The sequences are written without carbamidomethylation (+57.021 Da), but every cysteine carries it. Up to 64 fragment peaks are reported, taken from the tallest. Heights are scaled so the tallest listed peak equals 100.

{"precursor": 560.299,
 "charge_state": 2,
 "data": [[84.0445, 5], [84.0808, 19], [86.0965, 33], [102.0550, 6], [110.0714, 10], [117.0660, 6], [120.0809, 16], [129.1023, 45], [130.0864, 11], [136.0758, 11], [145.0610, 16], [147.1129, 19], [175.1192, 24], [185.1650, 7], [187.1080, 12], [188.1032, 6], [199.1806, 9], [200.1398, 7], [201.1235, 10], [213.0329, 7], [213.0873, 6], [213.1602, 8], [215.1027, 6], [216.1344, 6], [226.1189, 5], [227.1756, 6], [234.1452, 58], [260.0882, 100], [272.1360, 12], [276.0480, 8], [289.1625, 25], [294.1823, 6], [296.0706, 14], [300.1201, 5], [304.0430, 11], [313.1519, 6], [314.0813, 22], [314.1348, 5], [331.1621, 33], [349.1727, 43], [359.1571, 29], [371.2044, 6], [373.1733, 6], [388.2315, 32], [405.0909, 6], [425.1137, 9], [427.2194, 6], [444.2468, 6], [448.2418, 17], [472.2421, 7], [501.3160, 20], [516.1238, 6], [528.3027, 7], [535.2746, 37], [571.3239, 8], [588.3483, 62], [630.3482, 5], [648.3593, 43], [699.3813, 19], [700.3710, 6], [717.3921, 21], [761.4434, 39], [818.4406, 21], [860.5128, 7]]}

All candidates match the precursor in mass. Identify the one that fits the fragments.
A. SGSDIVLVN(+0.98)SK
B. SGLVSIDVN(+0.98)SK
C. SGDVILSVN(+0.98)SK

Answer: C
Series b and y, matched ions: 5 for A, 6 for B and 12 for C.

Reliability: very strong
Assignments: 147.1129 y1; 234.1452 y2; 349.1727 y3; 448.2418 y4; 535.2746 y5; 648.3593 y6; 761.4434 y7; 860.5128 y8; 145.0610 b2; 260.0882 b3; 359.1571 b4; 472.2421 b5; 129.1023 y1-H2O; 130.0864 y1-NH3; 216.1344 y2-H2O; 331.1621 y3-H2O; 630.3482 y6-H2O; 117.0660 a2; 444.2468 a5; 185.1650 int. VI-CO; 187.1080 int. SV; 199.1806 int. IL-CO; 201.1235 int. LS; 213.1602 int. VI; 215.1027 int. DV; 227.1756 int. IL; 84.0808 imm K-NH3; 86.0965 imm L/I